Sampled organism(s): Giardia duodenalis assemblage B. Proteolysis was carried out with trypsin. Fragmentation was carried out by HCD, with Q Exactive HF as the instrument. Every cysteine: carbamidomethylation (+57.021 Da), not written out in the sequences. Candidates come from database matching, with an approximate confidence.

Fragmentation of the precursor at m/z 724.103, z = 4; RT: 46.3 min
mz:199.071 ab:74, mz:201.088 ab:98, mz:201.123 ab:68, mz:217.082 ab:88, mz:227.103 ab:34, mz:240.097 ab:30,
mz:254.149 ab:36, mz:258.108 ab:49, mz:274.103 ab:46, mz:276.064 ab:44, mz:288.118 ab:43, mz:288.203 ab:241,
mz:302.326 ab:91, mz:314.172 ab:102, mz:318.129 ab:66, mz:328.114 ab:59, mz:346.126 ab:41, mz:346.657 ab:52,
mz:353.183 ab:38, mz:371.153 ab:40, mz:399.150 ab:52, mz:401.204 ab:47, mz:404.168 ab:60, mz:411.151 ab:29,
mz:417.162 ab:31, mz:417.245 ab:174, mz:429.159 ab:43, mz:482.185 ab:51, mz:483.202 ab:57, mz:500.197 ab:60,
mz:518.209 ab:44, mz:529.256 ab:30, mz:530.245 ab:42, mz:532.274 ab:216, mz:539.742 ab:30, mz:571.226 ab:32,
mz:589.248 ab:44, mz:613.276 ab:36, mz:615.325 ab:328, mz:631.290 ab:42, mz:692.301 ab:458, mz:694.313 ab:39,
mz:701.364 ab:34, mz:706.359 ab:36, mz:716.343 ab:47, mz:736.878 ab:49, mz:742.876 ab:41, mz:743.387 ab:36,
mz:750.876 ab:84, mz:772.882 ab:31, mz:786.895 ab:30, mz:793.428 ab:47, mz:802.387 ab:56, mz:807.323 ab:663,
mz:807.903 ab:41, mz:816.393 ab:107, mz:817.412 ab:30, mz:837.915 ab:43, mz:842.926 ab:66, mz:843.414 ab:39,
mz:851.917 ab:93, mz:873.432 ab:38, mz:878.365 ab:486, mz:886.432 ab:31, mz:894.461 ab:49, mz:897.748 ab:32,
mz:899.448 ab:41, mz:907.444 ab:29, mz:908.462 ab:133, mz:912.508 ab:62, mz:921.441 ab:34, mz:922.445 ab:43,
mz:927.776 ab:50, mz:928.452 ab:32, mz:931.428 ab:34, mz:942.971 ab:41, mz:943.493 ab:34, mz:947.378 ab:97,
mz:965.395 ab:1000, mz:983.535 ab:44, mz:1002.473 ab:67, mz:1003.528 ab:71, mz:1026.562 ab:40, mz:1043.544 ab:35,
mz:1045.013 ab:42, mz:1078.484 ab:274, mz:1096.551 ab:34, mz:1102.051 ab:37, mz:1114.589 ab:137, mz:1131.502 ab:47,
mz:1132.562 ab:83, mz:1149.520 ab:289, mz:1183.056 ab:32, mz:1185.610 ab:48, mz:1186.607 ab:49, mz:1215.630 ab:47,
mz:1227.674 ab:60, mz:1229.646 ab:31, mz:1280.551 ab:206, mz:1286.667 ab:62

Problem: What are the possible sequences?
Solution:
1. IAESETAGDKLKEQIMALSADCDELR, 99%

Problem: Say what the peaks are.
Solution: 288.203 [y2] | 417.245 [y3] | 532.274 [y4] | 692.301 [y5] | 346.657 [y5^2] | 807.323 [y6] | 404.168 [y6^2] | 878.365 [y7] | 965.395 [y8] | 483.202 [y8^2] | 1078.484 [y9] | 539.742 [y9^2] | 1149.520 [y10] | 1280.551 [y11] | 1096.551 [y19^2] | 314.172 [b3] | 401.204 [b4] | 530.245 [b5] | 631.290 [b6] | 1002.473 [b10] | 750.876 [b14^2] | 908.462 [b17^2] | 947.378 [y8-H2O] | 1131.502 [y10-H2O] | 613.276 [b6-H2O] | 899.448 [b17-H2O^2] | 199.071 [ES-H2O internal] | 201.088 [AE internal] | 201.123 [LS internal] | 217.082 [ES internal] | 240.097 [EQ-H2O internal] | 258.108 [EQ internal] | 274.103 [SAD internal] | 276.064 [DC internal] | 288.118 [AES internal] | 318.129 [SET internal] | 328.114 [ESE-H2O internal] | 346.126 [ESE internal] | 417.162 [AESE internal]

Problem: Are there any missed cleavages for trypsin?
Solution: Number missed: 2, directly after K10 and K12.

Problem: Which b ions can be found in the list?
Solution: b3, b4, b5, b6, b10, b14 and b17.